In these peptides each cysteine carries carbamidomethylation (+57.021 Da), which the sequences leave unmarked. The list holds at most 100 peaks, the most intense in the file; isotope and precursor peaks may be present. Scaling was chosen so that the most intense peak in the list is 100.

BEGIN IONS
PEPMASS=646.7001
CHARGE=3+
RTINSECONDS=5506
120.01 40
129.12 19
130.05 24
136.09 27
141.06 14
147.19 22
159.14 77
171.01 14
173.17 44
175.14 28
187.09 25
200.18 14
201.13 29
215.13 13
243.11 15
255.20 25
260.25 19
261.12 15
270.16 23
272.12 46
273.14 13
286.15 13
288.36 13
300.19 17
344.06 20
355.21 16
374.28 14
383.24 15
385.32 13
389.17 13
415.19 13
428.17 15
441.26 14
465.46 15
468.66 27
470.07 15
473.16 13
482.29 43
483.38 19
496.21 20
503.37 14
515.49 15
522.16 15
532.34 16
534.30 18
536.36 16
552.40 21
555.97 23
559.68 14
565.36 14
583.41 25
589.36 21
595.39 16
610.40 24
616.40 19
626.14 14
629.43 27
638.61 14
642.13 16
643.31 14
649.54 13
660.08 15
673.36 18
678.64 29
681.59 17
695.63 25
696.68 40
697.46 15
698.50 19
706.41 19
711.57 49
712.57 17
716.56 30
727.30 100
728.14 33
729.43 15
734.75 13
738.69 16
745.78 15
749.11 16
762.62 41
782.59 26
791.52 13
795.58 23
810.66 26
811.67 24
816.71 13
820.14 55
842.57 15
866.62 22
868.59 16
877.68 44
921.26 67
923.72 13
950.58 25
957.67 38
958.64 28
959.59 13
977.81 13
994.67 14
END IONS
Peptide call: WLDAPGDLLFVTKPPLR, secure, 99%
Elemental formula: C93H144N22O23; Mass error: +0.5 ppm; Intensity explained: 32%; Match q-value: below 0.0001; Protein: ATG C terminal domain-containing protein (TGME49_304630, S8F5D1); Protein's organism: Toxoplasma gondii; Precursor neutral mass: 1937.078 Da
Identified fragments: [(120.01, "imm F"), (159.14, "imm W"), (175.14, "y1+"), (272.12, "a2+"), (288.36, "y2+"), (300.19, "b2+"), (385.32, "y3+"), (415.19, "b3+"), (482.29, "y4+"), (583.41, "b5+"), (610.40, "y5+"), (678.64, "y12++"), (711.57, "y6+"), (712.57, "y6+ isotope"), (727.30, "y13++"), (762.62, "y14++"), (810.66, "y7+"), (820.14, "y15++"), (868.59, "b8+"), (957.67, "y8+"), (958.64, "y8+ isotope")]

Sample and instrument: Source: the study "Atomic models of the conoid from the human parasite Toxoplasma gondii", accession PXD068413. Taxonomy: Toxoplasma gondii. Protease used: trypsin. The instrument was Orbitrap Eclipse. Fragment m/z values are accurate only to about 0.5.